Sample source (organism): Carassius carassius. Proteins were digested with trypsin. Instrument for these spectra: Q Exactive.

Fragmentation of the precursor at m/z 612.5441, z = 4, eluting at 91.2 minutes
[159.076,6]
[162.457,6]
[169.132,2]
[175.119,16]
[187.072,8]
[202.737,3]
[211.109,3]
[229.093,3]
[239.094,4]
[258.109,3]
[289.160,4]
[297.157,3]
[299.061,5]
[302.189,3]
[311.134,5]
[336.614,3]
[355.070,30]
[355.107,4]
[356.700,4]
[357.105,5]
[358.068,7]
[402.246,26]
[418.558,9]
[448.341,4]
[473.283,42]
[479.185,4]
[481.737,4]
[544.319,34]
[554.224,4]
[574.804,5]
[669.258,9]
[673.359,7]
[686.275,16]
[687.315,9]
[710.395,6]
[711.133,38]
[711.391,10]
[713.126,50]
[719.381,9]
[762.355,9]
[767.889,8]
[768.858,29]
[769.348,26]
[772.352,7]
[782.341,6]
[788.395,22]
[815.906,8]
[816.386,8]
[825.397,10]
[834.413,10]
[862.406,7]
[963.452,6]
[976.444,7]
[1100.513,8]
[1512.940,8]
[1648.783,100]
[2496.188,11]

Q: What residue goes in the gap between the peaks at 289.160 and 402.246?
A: The match is leucine or isoleucine (L/I): gap 113.086, residue mass 113.084.

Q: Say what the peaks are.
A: 175.119 = y1 +R, 289.160 = y2 +N, 402.246 = y3 +L, 473.283 = y4 +A, 544.319 = y5 +A, 673.359 = y6 +E, 788.395 = y7 +D, 767.889 = y13^2, 1648.783 = y14 +N, 258.109 = b2 +QE, 686.275 = b6, 815.906 = y14-H2O^2, 816.386 = y14-NH3^2, 311.134 = b3-H2O, 554.224 = b5-H2O, 669.258 = b6-NH3, 782.341 = b7-NH3, 772.352 = b13-NH3^2, 229.093 = int. NN

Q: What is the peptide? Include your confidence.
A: QEAENNLNTFRQDVDEAALNR
How sure: 99%

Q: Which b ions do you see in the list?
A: b2 and b6.

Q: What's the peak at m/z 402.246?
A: m/z 402.246 is y3: the last 3 residues (LNR), charge 1+.

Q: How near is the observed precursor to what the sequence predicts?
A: Since the calculated m/z is 612.5441, the error works out to 0.0 ppm.